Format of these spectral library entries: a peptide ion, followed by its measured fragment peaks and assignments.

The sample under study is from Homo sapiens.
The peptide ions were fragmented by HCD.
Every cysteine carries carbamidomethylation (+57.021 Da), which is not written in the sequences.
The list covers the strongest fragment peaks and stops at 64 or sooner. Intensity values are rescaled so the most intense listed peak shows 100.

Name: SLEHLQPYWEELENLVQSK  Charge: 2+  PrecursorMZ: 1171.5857
101.072[15%] "Q immonium"
110.072[26%] "H immonium"
129.103[20%] "y1-H2O"
136.076[7%] "Y immonium"
147.113[6%] "y1"
183.114[5%] "b2-H2O"
200.140[29%] "internal NL-CO"
226.156[8%]
228.135[16%] "internal NL"
234.145[18%] "y2"
242.151[9%] "internal LQ"
251.151[11%] "internal HL"
267.109[10%] "internal EH"
339.167[7%] "internal LEN-H2O"
344.194[15%] "y3-H2O"
345.177[19%] "y3-NH3"
356.193[23%]
357.177[8%] "internal LEN"
361.199[6%]
362.204[27%] "y3"
379.209[12%] "internal HLQ"
380.191[6%] "internal LEH"
439.231[21%] "a4"
461.273[21%] "y4"
467.226[61%] "b4"
508.253[6%] "internal EHLQ"
552.315[28%] "a5"
574.358[8%] "y5"
580.310[76%] "b5"
585.253[6%]
597.337[20%]
602.279[43%]
680.374[11%] "a6"
688.400[14%] "y6"
690.356[8%] "b6-H2O"
706.830[5%] "b11^2"
707.329[6%] "b11^2 13C"
708.369[100%] "b6"
817.444[10%] "y7"
827.893[6%] "b13^2"
930.527[7%] "y8"
941.452[9%] "b15^2"
947.413[6%]
968.487[9%] "b8"
1007.007[9%] "y16^2"
1007.512[14%] "y16^2 13C"
1059.579[5%] "y9"
1061.457[8%]
1154.568[8%] "b9"
1162.594[6%] "precursor-H2O^2"
1163.082[10%] "precursor-NH3^2"
1174.544[11%]
1188.615[7%] "y10"
1226.594[6%]
1283.599[6%] "b10"
1374.695[9%] "y11"
1412.650[7%] "b11"
1617.785[5%] "y13-NH3"
1634.812[61%] "y13"
1654.777[5%] "b13"
1745.852[12%] "y14-NH3"
1762.865[10%] "y14"
1875.963[6%] "y15"
1981.983[6%]
Certainty: 0.99

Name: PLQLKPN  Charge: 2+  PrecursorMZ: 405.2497
110.073[10%]
120.082[35%]
129.104[60%]
130.088[4%]
131.083[4%]
136.078[11%]
142.125[7%]
147.115[9%]
149.026[7%]
152.109[2%]
157.135[18%]
175.121[8%]
183.115[3%]
183.151[100%] "a2"
185.131[11%]
187.146[11%]
196.147[3%]
197.131[4%]
199.110[4%]
211.147[26%] "b2"
213.090[4%] "y2-NH3"
214.158[12%]
215.141[3%]
223.111[8%]
224.142[9%]
226.158[3%]
227.104[4%]
230.116[64%] "y2"
231.117[13%] "y2 13C"
242.152[43%]
242.189[16%]
251.106[12%]
262.143[16%]
284.013[4%]
304.133[3%]
338.186[3%]
339.206[22%] "b3"
352.237[18%]
353.222[3%]
355.169[6%]
355.239[13%] "internal LQL"
358.213[19%] "y3"
359.211[10%]
370.250[9%] "internal QLK"
375.230[11%]
390.215[3%]
393.194[8%]
395.204[3%]
471.297[18%] "y4"
530.257[10%]
564.320[2%]
565.311[7%]
580.315[7%]
581.342[11%]
582.332[36%] "y5-NH3"
599.356[34%] "y5"
625.328[31%]
643.341[7%]
651.373[2%]
695.422[8%] "y6-NH3"
696.362[30%]
712.444[26%] "y6"
772.405[3%]
842.387[2%]
Certainty: 0.95

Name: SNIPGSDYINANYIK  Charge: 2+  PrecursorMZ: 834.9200
120.081[24%]
129.102[62%] "y1-H2O"
130.087[17%] "y1-NH3"
136.076[37%] "Y immonium"
141.103[5%]
147.113[19%] "y1"
155.082[7%]
157.061[7%]
159.093[16%]
169.098[5%]
169.134[5%]
173.093[16%]
175.119[16%]
183.150[6%]
185.056[12%] "b2-NH3"
185.093[7%]
197.129[6%]
200.140[5%]
201.088[5%]
201.124[11%]
202.082[100%] "b2"
216.135[6%]
228.135[5%]
249.160[6%]
258.107[5%]
260.197[7%] "y2"
270.145[43%]
315.167[7%] "b3"
352.143[5%]
357.139[26%] "internal PGSD"
380.140[45%]
391.198[5%] "internal YIN"
492.222[6%]
502.192[5%]
515.746[5%]
529.275[29%]
538.224[31%]
566.218[40%]
663.271[12%]
677.838[33%] "y12^2"
722.383[18%] "y6"
773.381[6%]
818.362[6%]
823.407[5%]
860.470[13%]
921.149[5%]
932.430[6%]
933.427[7%]
959.471[11%]
965.475[5%]
966.478[11%]
977.495[5%]
998.522[6%] "y8"
999.540[12%]
1051.026[5%]
1068.546[5%]
1109.059[5%]
1113.556[5%] "y9"
1122.562[5%]
1187.629[6%]
1200.590[13%] "y10"
1216.604[11%]
1257.623[21%] "y11"
1354.660[45%] "y12"
Certainty: 0.99